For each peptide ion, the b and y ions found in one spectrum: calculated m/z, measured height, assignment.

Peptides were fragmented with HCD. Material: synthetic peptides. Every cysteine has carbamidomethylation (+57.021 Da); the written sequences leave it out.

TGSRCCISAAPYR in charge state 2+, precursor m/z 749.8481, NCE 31
159.076/8 "b2",
175.119/67 "y1",
338.182/4 "y2",
402.210/21 "b4",
435.235/53 "y3",
461.697/5 "b8++",
497.216/4 "b9++",
506.272/24 "y4",
532.734/5 "b10++",
562.240/4 "b5",
577.309/21 "y5",
627.298/7 "y10++",
664.341/52 "y6",
670.814/7 "y11++",
699.324/12 "y12++",
722.271/3 "b6",
777.425/24 "y7",
835.355/8 "b7",
922.387/8 "b8",
937.456/31 "y8",
993.424/18 "b9",
1064.461/100 "b10",
1097.487/40 "y9",
1324.577/30 "b12"

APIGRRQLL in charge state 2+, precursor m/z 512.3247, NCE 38
132.102/27 "y1",
169.097/100 "b2",
245.186/13 "y2",
282.181/13 "b3",
326.206/40 "b6++",
371.738/7 "y6++",
390.235/33 "b7++",
428.280/7 "y7++",
446.777/20 "b8++",
476.806/53 "y8++",
495.304/13 "b5",
529.346/20 "y4",
651.405/7 "b6",
742.468/13 "y6",
855.552/7 "y7"

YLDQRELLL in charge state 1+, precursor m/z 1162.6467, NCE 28
643.414/2 "y5",
676.341/6 "b5",
771.472/100 "y6",
805.384/3 "b6",
886.499/3 "y7",
918.468/4 "b7",
1031.552/12 "b8"

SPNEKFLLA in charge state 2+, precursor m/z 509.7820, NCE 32
185.092/31 "b2",
203.139/64 "y2",
299.135/5 "b3",
352.174/5 "b6++",
408.716/10 "b7++",
428.178/26 "b4",
463.292/9 "y4",
465.258/6 "b8++",
466.266/38 "y8++",
556.273/25 "b5",
591.386/9 "y5",
703.341/58 "b6",
720.429/9 "y6",
816.425/100 "b7",
834.472/19 "y7",
929.509/9 "b8",
931.525/2 "y8"

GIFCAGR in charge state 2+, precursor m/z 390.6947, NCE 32
171.113/12 "b2",
175.119/12 "y1",
232.108/3 "y4++",
232.140/8 "y2",
303.178/40 "y3",
305.642/6 "y5++",
463.208/70 "y4",
610.277/100 "y5"

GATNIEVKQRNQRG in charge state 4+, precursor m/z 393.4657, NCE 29
129.066/20 "b2",
329.193/19 "y8+++",
366.540/5 "b10+++",
379.704/16 "y6++",
409.902/10 "y10+++",
443.752/29 "y7++",
447.916/14 "y11+++",
474.242/3 "y4",
481.599/23 "y12+++",
493.286/45 "y8++",
499.274/3 "b13+++",
549.307/10 "b10++",
557.807/100 "y9++",
606.328/4 "b11++",
614.349/76 "y10++",
671.371/26 "y11++"

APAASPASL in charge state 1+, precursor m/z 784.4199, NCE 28
169.097/19 "b2",
219.134/6 "y2",
240.134/18 "b3",
290.171/2 "y3",
311.171/14 "b4",
387.224/100 "y4",
398.203/62 "b5",
474.256/34 "y5",
495.256/7 "b6",
545.293/4 "y6",
566.293/20 "b7",
616.330/1 "y7",
653.325/14 "b8",
713.383/10 "y8"

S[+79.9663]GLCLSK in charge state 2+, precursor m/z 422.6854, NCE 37
147.113/73 "y1",
234.145/100 "y2",
310.675/3 "y5++",
338.111/4 "b3",
347.229/36 "y3",
507.260/77 "y4",
620.344/12 "y5",
677.365/14 "y6"

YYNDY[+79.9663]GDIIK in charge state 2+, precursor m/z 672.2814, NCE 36
147.113/83 "y1",
260.197/54 "y2",
327.134/28 "b2",
373.281/46 "y3",
441.177/7 "b3",
488.308/14 "y4",
509.218/2 "y8++",
545.329/42 "y5",
556.204/6 "b4",
788.359/59 "y6",
903.386/57 "y7",
971.282/4 "b7",
1017.429/100 "y8",
1180.492/21 "y9"

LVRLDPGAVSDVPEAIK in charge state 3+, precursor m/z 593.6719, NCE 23
147.113/3 "y1",
279.168/2 "y5++",
331.234/2 "y3",
347.716/1 "b6++",
376.227/6 "b7++",
411.745/51 "b8++",
429.732/10 "y8++",
461.279/48 "b9++",
479.266/16 "y9++",
504.795/21 "b10++",
557.329/43 "y5",
562.309/15 "b11++",
591.822/4 "y12++",
597.372/10 "b5",
611.843/7 "b12++",
656.398/16 "y6",
751.446/10 "b7",
760.409/1 "b15++",
771.425/38 "y7",
783.928/1 "y15++",
816.951/2 "b16++",
822.483/95 "b8",
858.457/100 "y8",
921.552/18 "b9",
957.525/11 "y9",
1123.611/6 "b11"

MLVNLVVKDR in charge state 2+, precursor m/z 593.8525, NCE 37
175.119/55 "y1",
245.132/100 "b2",
290.146/9 "y2",
308.692/2 "y5++",
344.200/14 "b3",
365.235/5 "y6++",
418.241/19 "y3",
422.256/12 "y7++",
458.243/8 "b4",
471.790/11 "y8++",
517.309/55 "y4",
528.332/4 "y9++",
571.327/5 "b5",
616.378/80 "y5",
670.396/2 "b6",
729.462/39 "y6",
843.505/94 "y7",
942.573/70 "y8",
1055.657/8 "y9"